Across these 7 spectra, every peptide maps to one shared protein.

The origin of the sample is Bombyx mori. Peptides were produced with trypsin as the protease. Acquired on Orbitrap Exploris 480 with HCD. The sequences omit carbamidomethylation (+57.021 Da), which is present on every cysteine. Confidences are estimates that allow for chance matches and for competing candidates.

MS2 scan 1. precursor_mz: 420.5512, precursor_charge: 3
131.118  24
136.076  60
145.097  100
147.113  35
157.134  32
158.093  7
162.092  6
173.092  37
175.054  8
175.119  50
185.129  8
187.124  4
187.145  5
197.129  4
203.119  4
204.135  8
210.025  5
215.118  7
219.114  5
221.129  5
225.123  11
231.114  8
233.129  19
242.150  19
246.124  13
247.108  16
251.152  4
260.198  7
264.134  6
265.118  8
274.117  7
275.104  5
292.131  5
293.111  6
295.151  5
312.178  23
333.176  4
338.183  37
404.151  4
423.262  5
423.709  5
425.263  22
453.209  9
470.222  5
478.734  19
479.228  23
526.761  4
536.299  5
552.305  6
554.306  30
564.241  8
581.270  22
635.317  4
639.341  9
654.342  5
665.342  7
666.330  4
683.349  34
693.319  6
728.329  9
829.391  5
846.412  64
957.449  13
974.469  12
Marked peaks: 136.076 -> imm(Y), 145.097 -> a2+, 157.134 -> int AL-CO, 158.093 -> y1-NH3+, 173.092 -> b2+, 175.119 -> y1+, 185.129 -> int AL, 242.150 -> int LQ, 251.152 -> int LH, 264.134 -> int QY-CO, 265.118 -> int YE-CO, 275.104 -> int YE-H2O, 292.131 -> int QY, 293.111 -> int YE, 295.151 -> y2-NH3+, 312.178 -> y2+, 333.176 -> y5-H2O++, 423.709 -> y6++, 425.263 -> y3+, 478.734 -> y7-H2O++, 479.228 -> y7-NH3++, 536.299 -> y4-H2O+, 554.306 -> y4+, 665.342 -> y5-H2O+, 683.349 -> y5+, 829.391 -> y6-NH3+, 846.412 -> y6+, 957.449 -> y7-NH3+, 974.469 -> y7+
Sequence: TALQYEELHR
Est. probability: 0.99

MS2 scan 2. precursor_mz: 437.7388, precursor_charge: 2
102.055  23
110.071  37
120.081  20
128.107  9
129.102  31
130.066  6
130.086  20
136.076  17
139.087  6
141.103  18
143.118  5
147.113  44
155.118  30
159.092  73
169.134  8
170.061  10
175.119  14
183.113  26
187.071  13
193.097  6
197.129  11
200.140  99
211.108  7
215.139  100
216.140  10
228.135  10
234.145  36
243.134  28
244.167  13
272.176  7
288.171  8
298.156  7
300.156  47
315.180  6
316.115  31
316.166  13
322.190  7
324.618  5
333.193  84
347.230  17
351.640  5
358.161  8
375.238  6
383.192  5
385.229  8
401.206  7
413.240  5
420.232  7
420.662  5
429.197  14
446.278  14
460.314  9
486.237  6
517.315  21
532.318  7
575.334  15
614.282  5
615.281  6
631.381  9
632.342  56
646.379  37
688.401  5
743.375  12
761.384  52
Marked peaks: 102.055 -> imm(E), 129.102 -> y1-H2O+, 130.086 -> y1-NH3+, 147.113 -> y1+, 159.092 -> imm(W), 187.071 -> int DA, 215.139 -> a2+, 243.134 -> b2+, 300.156 -> int DAL, 315.180 -> y2-H2O+, 316.115 -> int EDA, 316.166 -> y2-NH3+, 333.193 -> y2+, 358.161 -> b3+, 401.206 -> a4+, 429.197 -> b4+, 446.278 -> y3+, 486.237 -> int DALW, 517.315 -> y4+, 632.342 -> y5+, 743.375 -> y6-H2O+, 761.384 -> y6+
Sequence: LEDALWK
Est. probability: 0.99

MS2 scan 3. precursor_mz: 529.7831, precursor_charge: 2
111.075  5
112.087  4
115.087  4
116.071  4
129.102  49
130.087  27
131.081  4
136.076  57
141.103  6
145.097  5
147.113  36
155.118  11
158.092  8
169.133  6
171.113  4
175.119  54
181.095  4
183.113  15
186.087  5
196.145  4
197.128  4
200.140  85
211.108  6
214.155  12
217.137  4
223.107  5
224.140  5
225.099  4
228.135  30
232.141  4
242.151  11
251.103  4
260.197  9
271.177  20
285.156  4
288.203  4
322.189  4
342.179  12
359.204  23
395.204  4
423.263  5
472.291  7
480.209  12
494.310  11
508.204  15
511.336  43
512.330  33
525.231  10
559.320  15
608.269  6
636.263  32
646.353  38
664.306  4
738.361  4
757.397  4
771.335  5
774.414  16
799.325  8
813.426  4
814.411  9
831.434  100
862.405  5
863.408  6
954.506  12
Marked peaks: 112.087 -> imm(R-NH3), 158.092 -> y1-NH3+, 171.113 -> int LG, 175.119 -> y1+, 186.087 -> int GQ, 200.140 -> a2+, 211.108 -> b2-NH3+, 228.135 -> b2+, 285.156 -> b3+, 342.179 -> y3-NH3+, 359.204 -> y3+, 395.204 -> b4-H2O+, 472.291 -> y4+, 559.320 -> y5+, 646.353 -> y6+, 774.414 -> y7+, 813.426 -> y8-H2O+, 814.411 -> y8-NH3+, 831.434 -> y8+
Sequence: NLGQSSLPSR
Est. probability: 0.99

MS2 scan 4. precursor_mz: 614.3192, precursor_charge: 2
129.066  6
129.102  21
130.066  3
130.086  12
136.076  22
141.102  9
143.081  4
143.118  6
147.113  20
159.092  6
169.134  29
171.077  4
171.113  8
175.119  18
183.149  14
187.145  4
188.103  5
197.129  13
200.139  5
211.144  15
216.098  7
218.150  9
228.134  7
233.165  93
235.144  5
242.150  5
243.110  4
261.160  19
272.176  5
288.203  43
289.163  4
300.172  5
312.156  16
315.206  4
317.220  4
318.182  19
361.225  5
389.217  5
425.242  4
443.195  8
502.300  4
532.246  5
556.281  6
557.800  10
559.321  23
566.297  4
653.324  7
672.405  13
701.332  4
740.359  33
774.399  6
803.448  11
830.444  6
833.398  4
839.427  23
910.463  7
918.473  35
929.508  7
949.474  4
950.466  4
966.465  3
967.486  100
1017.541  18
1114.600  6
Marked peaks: 129.066 -> int GA, 136.076 -> imm(Y), 143.118 -> int IG-CO, 171.113 -> int IG, 175.119 -> y1+, 228.134 -> int GAV, 233.165 -> a2+, 242.150 -> int IGA, 261.160 -> b2+, 288.203 -> y2+, 300.172 -> b3-H2O+, 318.182 -> b3+, 361.225 -> a4+, 389.217 -> b4+, 566.297 -> y4+, 653.324 -> y5+, 740.359 -> y6+, 839.427 -> y7+, 910.463 -> y8+, 949.474 -> y9-H2O+, 950.466 -> y9-NH3+, 967.486 -> y9+
Sequence: FIGAVSSYDLR
Est. probability: 0.90

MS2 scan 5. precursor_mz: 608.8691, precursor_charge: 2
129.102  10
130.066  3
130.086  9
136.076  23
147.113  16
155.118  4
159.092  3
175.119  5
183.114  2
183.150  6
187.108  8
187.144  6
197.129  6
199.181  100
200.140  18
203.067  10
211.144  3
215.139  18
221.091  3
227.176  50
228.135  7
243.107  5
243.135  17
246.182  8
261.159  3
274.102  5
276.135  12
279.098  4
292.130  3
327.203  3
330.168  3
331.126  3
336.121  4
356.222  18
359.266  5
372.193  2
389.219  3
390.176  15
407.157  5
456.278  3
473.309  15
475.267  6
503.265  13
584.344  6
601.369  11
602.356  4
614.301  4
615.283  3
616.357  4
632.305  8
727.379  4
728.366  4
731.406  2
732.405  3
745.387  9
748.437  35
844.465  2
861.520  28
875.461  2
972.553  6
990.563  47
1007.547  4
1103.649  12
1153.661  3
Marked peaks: 129.102 -> y1-H2O+, 130.086 -> y1-NH3+, 147.113 -> y1+, 199.181 -> a2+, 200.140 -> int NI-CO, 215.139 -> int LE-CO, 227.176 -> b2+, 228.135 -> int NI, 243.107 -> int QN, 243.135 -> int LE, 246.182 -> y2+, 261.159 -> int IF, 276.135 -> int FQ, 327.203 -> int NIV, 356.222 -> b3+, 359.266 -> y3+, 389.219 -> int IFQ, 390.176 -> int FQN, 456.278 -> y4-NH3+, 473.309 -> y4+, 503.265 -> int IFQN, 584.344 -> y5-NH3+, 601.369 -> y5+, 731.406 -> y6-NH3+, 748.437 -> y6+, 861.520 -> y7+, 972.553 -> y8-H2O+, 990.563 -> y8+, 1103.649 -> y9+
Sequence: ILEIFQNIVK
Est. probability: 0.99

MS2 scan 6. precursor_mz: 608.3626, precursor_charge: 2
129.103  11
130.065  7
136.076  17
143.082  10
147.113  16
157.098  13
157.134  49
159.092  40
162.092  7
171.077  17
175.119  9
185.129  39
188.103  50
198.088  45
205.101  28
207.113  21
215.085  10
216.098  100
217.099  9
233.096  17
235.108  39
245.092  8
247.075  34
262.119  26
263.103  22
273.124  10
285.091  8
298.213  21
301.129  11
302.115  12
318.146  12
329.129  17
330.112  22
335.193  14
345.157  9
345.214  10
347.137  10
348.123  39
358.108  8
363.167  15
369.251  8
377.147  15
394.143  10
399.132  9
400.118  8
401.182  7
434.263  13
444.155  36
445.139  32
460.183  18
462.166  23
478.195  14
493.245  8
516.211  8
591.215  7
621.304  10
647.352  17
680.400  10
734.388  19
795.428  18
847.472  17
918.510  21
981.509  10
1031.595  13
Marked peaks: 129.103 -> y1-H2O+, 147.113 -> y1+, 157.134 -> a2+, 185.129 -> b2+, 298.213 -> b3+, 369.251 -> b4+, 493.245 -> y4+, 621.304 -> y5+, 734.388 -> y6+, 847.472 -> y7+, 918.510 -> y8+, 1031.595 -> y9+
Sequence: AILALLQNTMK
Est. probability: 0.99

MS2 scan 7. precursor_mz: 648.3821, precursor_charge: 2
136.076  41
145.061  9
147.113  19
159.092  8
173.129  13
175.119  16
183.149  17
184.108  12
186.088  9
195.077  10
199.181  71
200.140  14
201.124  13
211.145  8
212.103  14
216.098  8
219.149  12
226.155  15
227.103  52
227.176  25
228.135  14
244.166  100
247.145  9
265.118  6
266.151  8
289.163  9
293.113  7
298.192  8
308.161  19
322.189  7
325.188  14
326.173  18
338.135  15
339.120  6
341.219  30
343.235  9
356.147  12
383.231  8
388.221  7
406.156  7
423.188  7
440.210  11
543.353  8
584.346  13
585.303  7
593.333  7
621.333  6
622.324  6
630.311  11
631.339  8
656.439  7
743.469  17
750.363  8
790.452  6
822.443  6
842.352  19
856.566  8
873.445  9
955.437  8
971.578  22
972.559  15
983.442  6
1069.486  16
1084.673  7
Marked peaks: 147.113 -> y1+, 184.108 -> a2+, 195.077 -> b2-NH3+, 212.103 -> b2+, 226.155 -> y2-H2O+, 244.166 -> y2+, 308.161 -> b3-NH3+, 325.188 -> b3+, 326.173 -> int PLD, 343.235 -> y3+, 423.188 -> b4-NH3+, 543.353 -> y5+, 622.324 -> b6-H2O+, 656.439 -> y6+, 743.469 -> y7+, 822.443 -> b8-H2O+, 971.578 -> y9+, 1084.673 -> y10+
Sequence: NPLDLSLSLVPK
Est. probability: 0.99

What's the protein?
Vitellogenin domain-containing protein (101743290, A0A8R2M810).